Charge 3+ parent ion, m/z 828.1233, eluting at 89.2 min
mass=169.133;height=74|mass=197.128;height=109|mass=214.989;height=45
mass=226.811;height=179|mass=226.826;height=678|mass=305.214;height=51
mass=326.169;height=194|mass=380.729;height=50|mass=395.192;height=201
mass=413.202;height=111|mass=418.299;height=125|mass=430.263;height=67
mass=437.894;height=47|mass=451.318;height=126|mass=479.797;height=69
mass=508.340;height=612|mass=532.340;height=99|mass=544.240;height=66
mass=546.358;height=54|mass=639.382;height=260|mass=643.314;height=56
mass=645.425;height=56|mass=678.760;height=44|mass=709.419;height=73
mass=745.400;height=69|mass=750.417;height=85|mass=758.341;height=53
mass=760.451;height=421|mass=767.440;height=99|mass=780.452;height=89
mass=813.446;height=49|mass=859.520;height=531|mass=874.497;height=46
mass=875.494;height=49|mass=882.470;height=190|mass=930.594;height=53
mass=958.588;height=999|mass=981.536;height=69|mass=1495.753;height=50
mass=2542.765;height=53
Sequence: [TMTpro]-LNIDVVPVESMVDQMGK[TMTpro]
Est. probability: 0.99
Molecular formula: C96[13C]14H186N22[15N]4O33S2
Calculated monoisotopic mass: 2481.3468 Da
Precursor mass error: +0.5 ppm
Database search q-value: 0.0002
Measured neutral mass: 2481.348 Da
Matched peaks:
mass=169.133;height=74 = internal-VP-CO|mass=197.128;height=109 = internal-VP|mass=214.989;height=45 = ?
mass=226.811;height=179 = ?|mass=226.826;height=678 = ?|mass=305.214;height=51 = cleaved tag
mass=326.169;height=194 = internal-PVE|mass=380.729;height=50 = ?|mass=395.192;height=201 = ?
mass=413.202;height=111 = internal-PVES|mass=418.299;height=125 = b1|mass=430.263;height=67 = ?
mass=437.894;height=47 = ?|mass=451.318;height=126 = y1|mass=479.797;height=69 = ?
mass=508.340;height=612 = y2|mass=532.340;height=99 = b2|mass=544.240;height=66 = internal-PVESM
mass=546.358;height=54 = ?|mass=639.382;height=260 = y3|mass=643.314;height=56 = internal-PVESMV
mass=645.425;height=56 = b3|mass=678.760;height=44 = ?|mass=709.419;height=73 = ?
mass=745.400;height=69 = ?|mass=750.417;height=85 = y4-NH3|mass=758.341;height=53 = ?
mass=760.451;height=421 = b4|mass=767.440;height=99 = y4|mass=780.452;height=89 = ?
mass=813.446;height=49 = ?|mass=859.520;height=531 = b5|mass=874.497;height=46 = ?
mass=875.494;height=49 = ?|mass=882.470;height=190 = y5|mass=930.594;height=53 = a6
mass=958.588;height=999 = b6|mass=981.536;height=69 = y6|mass=1495.753;height=50 = ?
mass=2542.765;height=53 = ?

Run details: Digest: trypsin. Instrument for these spectra: Orbitrap Fusion Lumos.